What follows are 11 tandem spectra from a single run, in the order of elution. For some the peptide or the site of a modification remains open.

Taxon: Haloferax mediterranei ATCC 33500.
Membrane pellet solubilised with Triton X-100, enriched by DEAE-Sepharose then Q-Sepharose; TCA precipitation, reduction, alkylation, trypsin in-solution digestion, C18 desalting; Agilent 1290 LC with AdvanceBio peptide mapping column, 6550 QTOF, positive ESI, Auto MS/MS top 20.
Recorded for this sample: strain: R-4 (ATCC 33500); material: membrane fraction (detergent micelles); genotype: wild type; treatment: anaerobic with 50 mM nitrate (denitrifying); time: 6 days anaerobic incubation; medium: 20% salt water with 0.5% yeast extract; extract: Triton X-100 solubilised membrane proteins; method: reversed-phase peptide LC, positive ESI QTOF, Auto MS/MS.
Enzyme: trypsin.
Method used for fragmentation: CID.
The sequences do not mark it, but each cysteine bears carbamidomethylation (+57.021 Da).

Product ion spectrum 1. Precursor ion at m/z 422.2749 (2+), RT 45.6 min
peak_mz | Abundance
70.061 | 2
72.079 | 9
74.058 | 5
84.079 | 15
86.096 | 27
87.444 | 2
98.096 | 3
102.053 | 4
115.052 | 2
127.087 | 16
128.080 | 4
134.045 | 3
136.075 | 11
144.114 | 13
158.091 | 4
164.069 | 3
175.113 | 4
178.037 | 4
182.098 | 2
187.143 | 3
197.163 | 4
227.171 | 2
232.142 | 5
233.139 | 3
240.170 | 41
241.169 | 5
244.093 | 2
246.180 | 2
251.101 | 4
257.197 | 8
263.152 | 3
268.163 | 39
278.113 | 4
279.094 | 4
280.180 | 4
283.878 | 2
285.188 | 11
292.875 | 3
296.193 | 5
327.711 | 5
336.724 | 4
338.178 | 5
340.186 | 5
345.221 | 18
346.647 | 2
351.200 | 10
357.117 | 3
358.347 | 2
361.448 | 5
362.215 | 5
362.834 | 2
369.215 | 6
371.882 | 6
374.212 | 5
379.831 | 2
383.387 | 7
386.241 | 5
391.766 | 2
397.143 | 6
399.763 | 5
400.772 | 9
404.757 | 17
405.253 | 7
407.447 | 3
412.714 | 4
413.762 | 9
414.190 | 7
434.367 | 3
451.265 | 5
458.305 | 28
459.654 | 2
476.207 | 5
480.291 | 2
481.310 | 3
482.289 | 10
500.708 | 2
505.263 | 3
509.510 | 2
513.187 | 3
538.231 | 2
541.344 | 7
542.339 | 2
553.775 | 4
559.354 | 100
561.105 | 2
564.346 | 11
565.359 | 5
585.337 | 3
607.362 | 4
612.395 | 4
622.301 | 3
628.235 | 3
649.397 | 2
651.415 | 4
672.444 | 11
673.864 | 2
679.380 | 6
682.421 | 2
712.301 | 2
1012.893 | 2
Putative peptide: K(+43.01)ITLIGR
Match probability: 0.90
Peak annotations:
559.354	y5+
268.163	b2-NH3+
458.305	y4+
86.096	imm. L/I
345.221	y3+
144.114	a1+
285.188	b2+
672.444	y6+
482.289	b4-NH3+
413.762	p-NH3++
257.197	a2+
541.344	y5-H2O+
369.215	b3-NH3+
232.142	y2+
386.241	b3+
280.180	y5++
158.091	y1-NH3+
336.724	y6++
651.415	b6-H2O+
481.310	b4-H2O+
542.339	y5-NH3+

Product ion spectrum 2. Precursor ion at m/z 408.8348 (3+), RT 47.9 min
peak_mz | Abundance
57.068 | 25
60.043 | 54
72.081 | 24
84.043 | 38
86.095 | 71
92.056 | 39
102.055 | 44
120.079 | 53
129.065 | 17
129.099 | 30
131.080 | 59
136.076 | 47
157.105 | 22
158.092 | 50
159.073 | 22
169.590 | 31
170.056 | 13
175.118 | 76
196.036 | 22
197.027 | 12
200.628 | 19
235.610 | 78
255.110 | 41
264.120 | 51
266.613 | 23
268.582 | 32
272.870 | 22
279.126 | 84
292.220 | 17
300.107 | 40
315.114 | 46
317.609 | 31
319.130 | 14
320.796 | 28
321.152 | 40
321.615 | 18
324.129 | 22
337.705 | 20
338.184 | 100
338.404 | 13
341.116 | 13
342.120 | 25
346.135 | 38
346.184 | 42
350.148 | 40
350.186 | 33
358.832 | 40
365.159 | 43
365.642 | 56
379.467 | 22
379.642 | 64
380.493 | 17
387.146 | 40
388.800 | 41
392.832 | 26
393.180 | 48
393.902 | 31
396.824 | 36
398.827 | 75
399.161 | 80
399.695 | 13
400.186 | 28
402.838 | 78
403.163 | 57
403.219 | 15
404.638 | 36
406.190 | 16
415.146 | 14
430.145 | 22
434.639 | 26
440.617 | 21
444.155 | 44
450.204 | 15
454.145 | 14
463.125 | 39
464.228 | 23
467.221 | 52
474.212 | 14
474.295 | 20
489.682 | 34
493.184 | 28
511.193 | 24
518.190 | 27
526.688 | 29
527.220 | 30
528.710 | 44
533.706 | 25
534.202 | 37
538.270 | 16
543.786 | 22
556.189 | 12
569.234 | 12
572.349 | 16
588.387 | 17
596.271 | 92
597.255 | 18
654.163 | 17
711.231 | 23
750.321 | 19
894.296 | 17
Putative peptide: SALFGDEEYR, carrying a calcium ion in place of two protons (+37.947 Da) at an undetermined site
Match probability: 0.90
Peak annotations:
338.184	y2+
596.271	y4+
175.118	y1+
86.095	imm. L/I
131.080	a2+
403.163	p-NH3+++
60.043	a1+
120.079	imm. F
467.221	y3+
158.092	y1-NH3+
136.076	imm. Y
102.055	imm. E
321.152	y2-NH3+
84.043	imm. E-H2O
533.706	y8++
450.204	y3-NH3+
569.234	y9++

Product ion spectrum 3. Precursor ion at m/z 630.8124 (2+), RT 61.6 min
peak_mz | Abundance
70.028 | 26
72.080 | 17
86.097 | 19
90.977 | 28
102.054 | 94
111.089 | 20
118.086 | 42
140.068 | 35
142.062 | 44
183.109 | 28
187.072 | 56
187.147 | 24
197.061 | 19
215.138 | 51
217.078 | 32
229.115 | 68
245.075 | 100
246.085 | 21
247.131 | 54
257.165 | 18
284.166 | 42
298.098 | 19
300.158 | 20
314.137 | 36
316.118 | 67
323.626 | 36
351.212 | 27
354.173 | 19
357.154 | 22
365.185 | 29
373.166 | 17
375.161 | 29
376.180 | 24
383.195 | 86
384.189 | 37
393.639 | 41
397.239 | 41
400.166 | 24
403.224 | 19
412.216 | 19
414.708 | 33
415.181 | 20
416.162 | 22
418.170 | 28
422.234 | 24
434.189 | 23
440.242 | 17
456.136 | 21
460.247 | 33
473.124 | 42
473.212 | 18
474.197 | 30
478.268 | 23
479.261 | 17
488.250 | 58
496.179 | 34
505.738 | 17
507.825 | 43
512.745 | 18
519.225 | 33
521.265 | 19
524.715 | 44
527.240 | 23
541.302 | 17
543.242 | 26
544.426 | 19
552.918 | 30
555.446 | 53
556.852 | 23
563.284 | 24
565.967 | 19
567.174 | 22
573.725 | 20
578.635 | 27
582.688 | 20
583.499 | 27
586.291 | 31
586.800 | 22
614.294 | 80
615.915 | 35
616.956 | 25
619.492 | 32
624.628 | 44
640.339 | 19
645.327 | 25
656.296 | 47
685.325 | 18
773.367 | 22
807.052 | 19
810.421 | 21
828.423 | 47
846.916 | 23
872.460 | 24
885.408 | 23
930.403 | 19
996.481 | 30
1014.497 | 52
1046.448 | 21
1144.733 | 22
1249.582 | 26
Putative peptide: LTCIGSPVADEV
Match probability: 0.75
Peak annotations:
102.054	imm. E
614.294	b6-H2O+
229.115	y2-H2O+
488.250	b4+
247.131	y2+
1014.497	b10+
215.138	b2+
828.423	b8+
118.086	y1+
996.481	b10-H2O+
187.147	a2+
357.154	b3-H2O+
773.367	y8+
810.421	b8-H2O+
415.181	y4-H2O+
86.097	imm. L/I
72.080	imm. V

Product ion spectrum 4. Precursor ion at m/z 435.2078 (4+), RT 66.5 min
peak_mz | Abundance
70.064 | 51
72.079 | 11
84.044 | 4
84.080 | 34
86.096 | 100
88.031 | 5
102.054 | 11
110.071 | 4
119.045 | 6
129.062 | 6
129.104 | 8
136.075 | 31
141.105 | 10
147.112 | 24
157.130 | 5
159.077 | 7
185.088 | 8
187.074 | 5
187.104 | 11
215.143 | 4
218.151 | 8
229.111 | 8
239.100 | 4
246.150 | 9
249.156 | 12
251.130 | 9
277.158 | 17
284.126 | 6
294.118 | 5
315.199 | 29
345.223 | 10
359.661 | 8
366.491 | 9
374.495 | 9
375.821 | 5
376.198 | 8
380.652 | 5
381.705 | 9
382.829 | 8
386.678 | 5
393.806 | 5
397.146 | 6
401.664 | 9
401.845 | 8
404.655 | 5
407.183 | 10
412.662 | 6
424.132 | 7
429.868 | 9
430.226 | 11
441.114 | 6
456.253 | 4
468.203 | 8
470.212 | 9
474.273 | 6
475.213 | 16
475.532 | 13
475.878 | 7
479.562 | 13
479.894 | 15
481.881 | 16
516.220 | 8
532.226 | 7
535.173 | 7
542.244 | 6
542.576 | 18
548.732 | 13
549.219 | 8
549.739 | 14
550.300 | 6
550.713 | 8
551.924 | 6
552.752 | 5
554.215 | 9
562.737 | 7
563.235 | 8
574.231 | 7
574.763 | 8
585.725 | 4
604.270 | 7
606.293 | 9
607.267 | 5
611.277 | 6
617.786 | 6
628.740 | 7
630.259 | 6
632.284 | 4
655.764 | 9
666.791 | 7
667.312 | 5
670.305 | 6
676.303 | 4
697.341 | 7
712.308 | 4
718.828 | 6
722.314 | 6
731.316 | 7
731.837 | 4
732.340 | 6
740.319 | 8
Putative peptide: LYELDSDIHLADPAK, carrying a calcium ion in place of two protons (+37.947 Da) at an undetermined site
Match probability: 0.90
Peak annotations:
86.096	imm. L/I
70.064	imm. P
84.080	imm. K-NH3
136.075	imm. Y
315.199	y3+
147.112	y1+
277.158	b2+
249.156	a2+
430.226	y4+
102.054	imm. E
407.183	y11+++
218.151	y2+
563.235	b9++ iso1
562.737	b9++
731.316	y13++
284.126	int ADP
542.244	y14+++
722.314	y13-H2O++
552.752	y10++
712.308	b12++
84.044	imm. E-H2O
110.071	imm. H

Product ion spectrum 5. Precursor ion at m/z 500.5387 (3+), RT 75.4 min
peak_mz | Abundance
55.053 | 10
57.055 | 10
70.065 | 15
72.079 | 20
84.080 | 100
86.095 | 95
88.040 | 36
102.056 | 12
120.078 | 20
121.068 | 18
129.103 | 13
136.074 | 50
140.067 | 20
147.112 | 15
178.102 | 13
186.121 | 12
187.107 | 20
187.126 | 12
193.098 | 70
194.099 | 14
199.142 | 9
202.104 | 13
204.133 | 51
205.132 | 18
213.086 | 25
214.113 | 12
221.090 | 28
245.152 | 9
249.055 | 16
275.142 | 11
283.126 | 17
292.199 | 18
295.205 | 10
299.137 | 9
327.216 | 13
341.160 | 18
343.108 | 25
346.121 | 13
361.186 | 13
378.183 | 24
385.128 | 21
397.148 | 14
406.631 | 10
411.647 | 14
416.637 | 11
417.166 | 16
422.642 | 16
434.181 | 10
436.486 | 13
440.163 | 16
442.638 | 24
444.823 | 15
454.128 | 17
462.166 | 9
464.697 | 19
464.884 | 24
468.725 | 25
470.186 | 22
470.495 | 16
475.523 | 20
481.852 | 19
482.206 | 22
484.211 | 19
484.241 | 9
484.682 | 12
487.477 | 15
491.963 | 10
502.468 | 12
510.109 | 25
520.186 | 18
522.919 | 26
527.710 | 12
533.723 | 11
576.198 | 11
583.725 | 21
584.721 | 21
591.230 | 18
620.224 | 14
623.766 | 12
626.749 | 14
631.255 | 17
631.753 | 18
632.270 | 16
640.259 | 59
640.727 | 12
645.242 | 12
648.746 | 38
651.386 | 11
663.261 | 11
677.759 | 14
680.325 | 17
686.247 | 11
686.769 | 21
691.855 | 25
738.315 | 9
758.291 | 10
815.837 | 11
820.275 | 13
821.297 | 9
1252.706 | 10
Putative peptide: GYIDGFEFVDDGK with a calcium ion in place of two protons (+37.947 Da); the site is not settled
Match probability: 0.90
Peak annotations:
84.080	imm. K-NH3
86.095	imm. L/I
193.098	a2+
640.259	y11++
204.133	y2+
136.074	imm. Y
88.040	imm. D
221.090	b2+
583.725	y10++
120.078	imm. F
72.079	imm. V
187.107	y2-NH3+
631.753	y11-NH3++
631.255	y11-H2O++
680.325	y6+
417.166	y4-NH3+
147.112	y1+
129.103	y1-H2O+
820.275	b7+
186.121	y2-H2O+
434.181	y4+

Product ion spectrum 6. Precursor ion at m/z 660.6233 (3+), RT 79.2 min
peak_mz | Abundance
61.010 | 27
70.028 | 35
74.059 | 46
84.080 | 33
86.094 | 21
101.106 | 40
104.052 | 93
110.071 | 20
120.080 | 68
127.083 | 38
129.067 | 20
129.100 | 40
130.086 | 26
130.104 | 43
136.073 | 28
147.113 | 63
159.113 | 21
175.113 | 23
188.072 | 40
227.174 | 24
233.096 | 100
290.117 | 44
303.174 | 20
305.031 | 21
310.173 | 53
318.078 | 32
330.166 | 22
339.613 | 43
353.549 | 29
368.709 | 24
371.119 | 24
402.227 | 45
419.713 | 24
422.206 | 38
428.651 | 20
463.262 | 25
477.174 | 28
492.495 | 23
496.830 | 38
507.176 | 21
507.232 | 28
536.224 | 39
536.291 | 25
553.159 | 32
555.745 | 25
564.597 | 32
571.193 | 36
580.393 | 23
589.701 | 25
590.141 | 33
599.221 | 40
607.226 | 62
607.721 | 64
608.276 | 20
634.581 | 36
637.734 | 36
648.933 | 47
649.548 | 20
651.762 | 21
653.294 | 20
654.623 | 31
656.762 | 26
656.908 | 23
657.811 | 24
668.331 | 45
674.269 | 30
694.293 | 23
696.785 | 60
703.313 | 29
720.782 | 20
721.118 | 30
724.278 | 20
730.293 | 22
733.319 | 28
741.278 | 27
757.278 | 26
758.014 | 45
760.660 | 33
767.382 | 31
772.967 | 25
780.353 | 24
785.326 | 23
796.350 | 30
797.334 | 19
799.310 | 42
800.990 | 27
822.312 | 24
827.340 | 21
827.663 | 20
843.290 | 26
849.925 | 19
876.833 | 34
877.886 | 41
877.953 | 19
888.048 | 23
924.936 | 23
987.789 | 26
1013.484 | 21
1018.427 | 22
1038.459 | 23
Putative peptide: MEQWLSDGIDVAGETYK with a potassium ion in place of a proton (+37.956 Da) (unlocalised)
Match probability: 0.40
Peak annotations:
233.096	a2+
104.052	imm. M
147.113	y1+
310.173	y2+
74.059	y1++
668.331	y6+
101.106	imm. K
129.100	y1-H2O+
84.080	imm. K-NH3
767.382	y7+
654.623	p-H2O+++
796.350	y14++
703.313	y13++
136.073	imm. Y
130.086	y1-NH3+
86.094	imm. L/I

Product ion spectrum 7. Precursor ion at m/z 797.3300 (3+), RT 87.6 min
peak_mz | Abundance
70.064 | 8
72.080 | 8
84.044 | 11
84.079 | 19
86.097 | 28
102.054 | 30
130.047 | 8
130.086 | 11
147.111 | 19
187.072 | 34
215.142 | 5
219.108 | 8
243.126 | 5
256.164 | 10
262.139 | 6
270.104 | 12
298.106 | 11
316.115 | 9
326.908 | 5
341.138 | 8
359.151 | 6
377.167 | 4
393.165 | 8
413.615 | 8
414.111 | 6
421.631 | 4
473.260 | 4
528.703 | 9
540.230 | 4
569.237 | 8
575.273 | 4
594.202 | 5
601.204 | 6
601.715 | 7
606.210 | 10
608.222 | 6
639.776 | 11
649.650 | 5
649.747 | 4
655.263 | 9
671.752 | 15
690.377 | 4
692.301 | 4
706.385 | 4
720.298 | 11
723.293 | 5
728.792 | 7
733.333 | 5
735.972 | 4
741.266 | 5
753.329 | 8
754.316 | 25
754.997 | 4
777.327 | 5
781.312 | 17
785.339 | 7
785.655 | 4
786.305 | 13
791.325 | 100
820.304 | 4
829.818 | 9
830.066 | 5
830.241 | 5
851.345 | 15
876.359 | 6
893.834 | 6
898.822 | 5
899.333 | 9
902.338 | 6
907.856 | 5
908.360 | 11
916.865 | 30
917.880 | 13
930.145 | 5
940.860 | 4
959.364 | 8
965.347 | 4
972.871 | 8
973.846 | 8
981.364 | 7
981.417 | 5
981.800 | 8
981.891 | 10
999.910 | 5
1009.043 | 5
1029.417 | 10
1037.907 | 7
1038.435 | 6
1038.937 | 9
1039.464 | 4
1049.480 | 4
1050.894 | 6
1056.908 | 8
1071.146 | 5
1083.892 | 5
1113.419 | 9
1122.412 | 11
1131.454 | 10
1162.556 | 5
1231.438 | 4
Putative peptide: EGEIEMDMQQILSDEEVNDK plus a calcium ion in place of two protons (+37.947 Da), site not determined
Match probability: 0.40
Peak annotations:
791.325	p-H2O+++
187.072	b2+
916.865	y15++
102.054	a1+
86.097	imm. L/I
147.111	y1+
851.345	y14++
786.305	b7-H2O+
298.106	b3-H2O+
130.086	y1-NH3+
84.044	imm. E-H2O
908.360	y15-NH3++
1029.417	y17-NH3++
316.115	b3+
972.871	y16-NH3++
72.080	imm. V
262.139	y2+
359.151	y3-NH3+
907.856	y15-H2O++
733.333	y6+
540.230	b5-H2O+

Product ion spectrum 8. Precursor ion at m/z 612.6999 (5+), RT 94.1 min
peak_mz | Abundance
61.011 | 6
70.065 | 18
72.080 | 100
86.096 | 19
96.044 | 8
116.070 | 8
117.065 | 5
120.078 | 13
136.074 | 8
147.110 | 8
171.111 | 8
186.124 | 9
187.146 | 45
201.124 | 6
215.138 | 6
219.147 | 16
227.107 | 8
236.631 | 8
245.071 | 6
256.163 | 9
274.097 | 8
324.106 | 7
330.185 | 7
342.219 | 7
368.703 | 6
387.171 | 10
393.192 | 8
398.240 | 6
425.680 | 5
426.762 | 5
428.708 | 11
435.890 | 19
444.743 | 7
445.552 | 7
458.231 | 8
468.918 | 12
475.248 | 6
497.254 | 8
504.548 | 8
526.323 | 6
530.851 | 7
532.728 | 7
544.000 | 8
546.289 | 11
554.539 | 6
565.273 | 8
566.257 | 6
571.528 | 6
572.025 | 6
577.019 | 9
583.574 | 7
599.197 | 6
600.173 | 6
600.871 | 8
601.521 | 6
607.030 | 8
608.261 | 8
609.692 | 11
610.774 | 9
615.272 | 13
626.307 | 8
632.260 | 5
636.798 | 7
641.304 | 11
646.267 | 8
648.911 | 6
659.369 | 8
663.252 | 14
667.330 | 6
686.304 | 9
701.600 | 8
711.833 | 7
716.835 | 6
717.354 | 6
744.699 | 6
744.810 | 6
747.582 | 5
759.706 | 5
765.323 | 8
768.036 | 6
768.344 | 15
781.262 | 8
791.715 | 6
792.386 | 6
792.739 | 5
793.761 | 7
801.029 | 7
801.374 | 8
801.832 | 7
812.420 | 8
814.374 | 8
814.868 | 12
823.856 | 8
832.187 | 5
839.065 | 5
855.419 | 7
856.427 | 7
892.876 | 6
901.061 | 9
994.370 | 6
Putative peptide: not identified

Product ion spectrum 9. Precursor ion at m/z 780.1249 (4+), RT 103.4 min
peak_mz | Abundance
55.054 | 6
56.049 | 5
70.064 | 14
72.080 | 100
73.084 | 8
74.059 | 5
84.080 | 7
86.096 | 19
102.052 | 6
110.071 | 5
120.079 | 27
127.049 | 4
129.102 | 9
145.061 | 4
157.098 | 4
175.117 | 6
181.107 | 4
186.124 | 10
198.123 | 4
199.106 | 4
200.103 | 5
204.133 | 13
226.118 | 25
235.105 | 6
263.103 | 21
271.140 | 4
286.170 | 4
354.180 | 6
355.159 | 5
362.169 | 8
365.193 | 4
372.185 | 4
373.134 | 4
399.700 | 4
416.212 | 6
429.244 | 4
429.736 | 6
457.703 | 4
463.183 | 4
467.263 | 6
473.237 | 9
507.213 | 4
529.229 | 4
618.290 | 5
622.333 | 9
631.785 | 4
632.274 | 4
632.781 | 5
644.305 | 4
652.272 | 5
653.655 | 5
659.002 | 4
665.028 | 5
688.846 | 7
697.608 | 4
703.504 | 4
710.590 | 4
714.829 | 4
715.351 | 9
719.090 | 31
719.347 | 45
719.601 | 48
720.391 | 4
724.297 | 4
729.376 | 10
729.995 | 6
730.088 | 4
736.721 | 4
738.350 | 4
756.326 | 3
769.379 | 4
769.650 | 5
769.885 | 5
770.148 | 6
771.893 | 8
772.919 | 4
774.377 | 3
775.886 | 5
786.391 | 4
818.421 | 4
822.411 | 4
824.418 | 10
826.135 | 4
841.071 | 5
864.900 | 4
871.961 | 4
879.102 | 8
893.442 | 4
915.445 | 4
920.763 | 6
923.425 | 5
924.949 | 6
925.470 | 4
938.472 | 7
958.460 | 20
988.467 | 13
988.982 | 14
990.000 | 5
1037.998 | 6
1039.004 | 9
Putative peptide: GSVPQ(+0.98)EEYEEVRDELKAELEALEGPDGK
Match probability: 0.60
Other candidates: GSVPQEEYEEVRDELKAELEALEGPDGK picked at isotope +1 0.25
Peak annotations for the first candidate:
72.080	imm. V
226.118	b3-H2O+
86.096	imm. L/I
70.064	imm. P
204.133	y2+
186.124	y2-H2O+
473.237	y5+
715.351	y7+
129.102	y1-H2O+
73.084	imm. V iso1
84.080	imm. K-NH3
416.212	y4+
74.059	y1++
786.391	y8+
127.049	b2-H2O+
145.061	b2+
769.379	y8-NH3+
915.445	y9+

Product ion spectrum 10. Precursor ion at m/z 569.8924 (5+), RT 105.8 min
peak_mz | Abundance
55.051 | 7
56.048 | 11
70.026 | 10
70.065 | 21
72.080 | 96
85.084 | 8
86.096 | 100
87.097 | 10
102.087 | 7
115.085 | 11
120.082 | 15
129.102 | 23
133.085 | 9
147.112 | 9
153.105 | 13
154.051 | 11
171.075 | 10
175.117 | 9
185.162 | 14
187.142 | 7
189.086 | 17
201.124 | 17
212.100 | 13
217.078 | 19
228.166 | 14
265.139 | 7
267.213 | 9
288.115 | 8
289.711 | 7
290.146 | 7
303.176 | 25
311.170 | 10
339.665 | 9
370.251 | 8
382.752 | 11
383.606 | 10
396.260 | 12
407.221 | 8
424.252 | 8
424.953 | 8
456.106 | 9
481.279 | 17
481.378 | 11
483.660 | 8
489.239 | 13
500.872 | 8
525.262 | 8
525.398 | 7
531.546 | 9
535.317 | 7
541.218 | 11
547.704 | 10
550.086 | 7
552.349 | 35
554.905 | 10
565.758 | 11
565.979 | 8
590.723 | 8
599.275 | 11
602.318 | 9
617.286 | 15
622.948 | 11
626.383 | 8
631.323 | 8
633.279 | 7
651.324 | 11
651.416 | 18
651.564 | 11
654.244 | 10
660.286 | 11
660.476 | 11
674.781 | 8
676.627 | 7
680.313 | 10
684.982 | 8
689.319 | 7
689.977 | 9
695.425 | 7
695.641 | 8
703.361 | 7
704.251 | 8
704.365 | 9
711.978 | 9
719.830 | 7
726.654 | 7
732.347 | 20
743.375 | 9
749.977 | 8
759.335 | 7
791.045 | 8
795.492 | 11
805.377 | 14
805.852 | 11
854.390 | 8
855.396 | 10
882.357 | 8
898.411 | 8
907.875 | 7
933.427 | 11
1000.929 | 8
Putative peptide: VKPNLVLSEASPDELIAEAQTLADQR with a calcium ion in place of two protons (+37.947 Da); the site is not settled
Match probability: 0.40
Peak annotations:
86.096	imm. L/I
72.080	imm. V
552.349	b5+
303.176	y2+
70.065	imm. P
651.416	b6+
228.166	b2+
489.239	y4+
933.427	y17++
805.852	y14++
382.752	b7++
175.117	y1+
602.318	y5+
288.115	int SEA
854.390	y15++
424.252	int PNLV
535.317	b5-NH3+
703.361	y6+

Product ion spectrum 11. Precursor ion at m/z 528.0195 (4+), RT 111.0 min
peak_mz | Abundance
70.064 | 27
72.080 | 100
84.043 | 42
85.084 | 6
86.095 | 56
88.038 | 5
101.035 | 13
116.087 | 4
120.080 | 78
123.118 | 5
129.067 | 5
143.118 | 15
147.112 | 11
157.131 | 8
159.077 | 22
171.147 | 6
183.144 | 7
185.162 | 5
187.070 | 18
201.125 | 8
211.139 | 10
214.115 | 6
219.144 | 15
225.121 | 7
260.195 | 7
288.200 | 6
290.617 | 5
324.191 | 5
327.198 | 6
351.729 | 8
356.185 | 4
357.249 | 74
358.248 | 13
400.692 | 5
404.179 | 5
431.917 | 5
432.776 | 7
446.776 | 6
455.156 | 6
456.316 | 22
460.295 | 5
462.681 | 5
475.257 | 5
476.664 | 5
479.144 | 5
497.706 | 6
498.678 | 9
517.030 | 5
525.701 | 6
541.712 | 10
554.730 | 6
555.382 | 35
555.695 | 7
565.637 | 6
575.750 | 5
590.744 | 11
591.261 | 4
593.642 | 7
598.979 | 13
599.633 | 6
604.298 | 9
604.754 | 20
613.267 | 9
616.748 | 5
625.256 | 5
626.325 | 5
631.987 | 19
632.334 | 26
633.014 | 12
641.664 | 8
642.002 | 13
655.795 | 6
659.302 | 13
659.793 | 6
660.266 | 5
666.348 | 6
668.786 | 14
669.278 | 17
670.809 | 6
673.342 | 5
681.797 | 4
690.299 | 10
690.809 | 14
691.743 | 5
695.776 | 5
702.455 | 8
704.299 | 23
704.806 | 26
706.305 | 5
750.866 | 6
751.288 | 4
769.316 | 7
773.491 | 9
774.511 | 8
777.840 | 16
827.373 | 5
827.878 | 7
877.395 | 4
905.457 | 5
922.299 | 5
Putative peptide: DALDIEEGDLVQAFVVPIK with a calcium ion in place of two protons (+37.947 Da) (unlocalised)
Match probability: 0.90
Peak annotations:
72.080	imm. V
120.080	imm. F
357.249	y3+
86.095	imm. L/I
84.043	imm. E-H2O
555.382	y5+
70.064	imm. P
159.077	a2+
456.316	y4+
187.070	b2+
147.112	y1+
773.491	y7+
702.455	y6+
351.729	y6++
260.195	y2+
88.038	a1+
905.457	y16++